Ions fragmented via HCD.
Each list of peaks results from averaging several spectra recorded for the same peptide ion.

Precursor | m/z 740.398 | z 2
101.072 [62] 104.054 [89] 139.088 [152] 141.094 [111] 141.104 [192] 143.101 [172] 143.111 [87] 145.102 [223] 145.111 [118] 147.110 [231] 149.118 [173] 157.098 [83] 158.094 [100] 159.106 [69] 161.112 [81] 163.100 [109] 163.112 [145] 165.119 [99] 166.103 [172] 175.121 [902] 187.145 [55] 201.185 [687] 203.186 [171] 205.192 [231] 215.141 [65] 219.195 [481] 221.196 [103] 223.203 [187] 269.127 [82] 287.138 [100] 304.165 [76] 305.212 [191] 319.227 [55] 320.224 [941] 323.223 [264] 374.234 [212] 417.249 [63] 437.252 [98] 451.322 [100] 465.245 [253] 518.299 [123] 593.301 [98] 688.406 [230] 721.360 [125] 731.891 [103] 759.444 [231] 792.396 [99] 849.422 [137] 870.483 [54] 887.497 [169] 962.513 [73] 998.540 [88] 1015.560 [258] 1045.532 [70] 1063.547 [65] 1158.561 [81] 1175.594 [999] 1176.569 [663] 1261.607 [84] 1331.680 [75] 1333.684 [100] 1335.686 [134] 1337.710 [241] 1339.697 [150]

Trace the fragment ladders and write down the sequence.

For the precursor at m/z 740.398 in charge state 2+, the neutral mass is 1478.781 Da.

From the C-terminus, the y series, with water plus one proton (19.018) as its origin:
y1 175.121: +156.103 = R
y2 304.165: +129.044 = E
y3 417.249: +113.084 = L/I
y4 518.299: +101.050 = T
y6 688.406: +170.107 = perhaps A + V, or G + L/I (order unknown)
y7 759.444: +71.038 = A
y8 887.497: +128.053 = Q
y9 1015.560: +128.063 = Q
Subtract the last y ion from the whole peptide (MH+): 464.23 = perhaps C + G, after taking off the terminal +304.21 (order unknown)

b series read N-terminus first; origin at a proton (1.007):
b ion 465.245: +464.238 = perhaps C + G, after taking off the terminal +304.21 (order unknown)
b ion 593.301: +128.056 = Q
b ion 721.360: +128.059 = Q
b ion 792.396: +71.036 = A
b ion 849.422: +57.026 = G
b ion 962.513: +113.091 = L/I
b ion 1063.547: +101.034 = T
Last b ion to MH+ minus water: 398.23 = an unresolved gap

That gives [464.238 Da]QQAGLTLER; these steps do not settle the rest. Mass does not tell L from I, so L stands for either.

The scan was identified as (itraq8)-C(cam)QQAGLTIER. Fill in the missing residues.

(itraq8)-C(cam) accounts for the 464.238 gap (calc. 464.236).
Peptide mass: 1478.782 Da (calculated).

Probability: 99%
Fragment assignments:
mz,ion
101.072,Q immonium
158.094,y1-NH3
175.121,y1
287.138,y2-NH3
304.165,y2
305.212,cleaved tag
417.249,y3
437.252,a1
465.245,b1
518.299,y4
593.301,b2
688.406,y6
721.360,b3
731.891,p-NH3²⁺
759.444,y7
792.396,b4
849.422,b5
870.483,y8-NH3
887.497,y8
962.513,b6
998.540,y9-NH3
1015.560,y9
1045.532,b7-H2O
1063.547,b7